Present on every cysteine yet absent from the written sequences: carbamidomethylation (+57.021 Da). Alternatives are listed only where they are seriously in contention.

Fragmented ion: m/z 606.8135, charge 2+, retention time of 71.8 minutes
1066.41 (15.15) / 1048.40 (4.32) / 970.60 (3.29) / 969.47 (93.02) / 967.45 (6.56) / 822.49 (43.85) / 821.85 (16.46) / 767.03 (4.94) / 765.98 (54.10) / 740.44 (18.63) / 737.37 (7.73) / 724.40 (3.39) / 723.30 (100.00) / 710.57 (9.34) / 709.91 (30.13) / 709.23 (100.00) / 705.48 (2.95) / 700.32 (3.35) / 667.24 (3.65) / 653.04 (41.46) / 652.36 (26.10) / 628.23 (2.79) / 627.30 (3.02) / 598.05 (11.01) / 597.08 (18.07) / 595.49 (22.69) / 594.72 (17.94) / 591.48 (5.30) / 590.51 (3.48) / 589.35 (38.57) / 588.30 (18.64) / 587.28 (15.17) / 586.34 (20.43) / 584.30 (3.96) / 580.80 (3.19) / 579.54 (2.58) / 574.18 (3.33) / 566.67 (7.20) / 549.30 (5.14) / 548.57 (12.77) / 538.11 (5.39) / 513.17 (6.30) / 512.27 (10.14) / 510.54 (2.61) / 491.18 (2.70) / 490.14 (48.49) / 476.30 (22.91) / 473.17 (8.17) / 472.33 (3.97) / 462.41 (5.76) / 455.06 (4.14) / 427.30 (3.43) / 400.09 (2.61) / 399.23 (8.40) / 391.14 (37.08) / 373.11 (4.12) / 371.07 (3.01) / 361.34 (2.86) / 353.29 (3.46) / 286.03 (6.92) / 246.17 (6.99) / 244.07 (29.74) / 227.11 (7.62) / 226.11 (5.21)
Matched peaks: 226.11 [b2-H2O+], 227.11 [b2-NH3+], 244.07 [b2+], 373.11 [b3-H2O+], 391.14 [b3+], 473.17 [b4-NH3+], 476.30 [y8-H2O++], 490.14 [b4+], 491.18 [b4+ isotope], 549.30 [y9++], 586.34 [b5-NH3+], 723.30 [y6+], 724.40 [y6+ isotope], 822.49 [y7+], 969.47 [y8+], 970.60 [y8+ isotope]
Best match: DQFVLQDDVK(+6)
Confidence in the match: fair
Other candidates: none found

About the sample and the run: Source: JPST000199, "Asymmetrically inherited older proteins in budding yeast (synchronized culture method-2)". The material is from Saccharomyces cerevisiae. Recorded for this sample: run type: fraction series; material: daughter cells; time: one synchronized cell cycle from virgin G1 cells; fraction: 1. Digestion was done with trypsin. For these measurements the instrument was LTQ Orbitrap. MS2 resolution: low (0.5 m/z tolerance).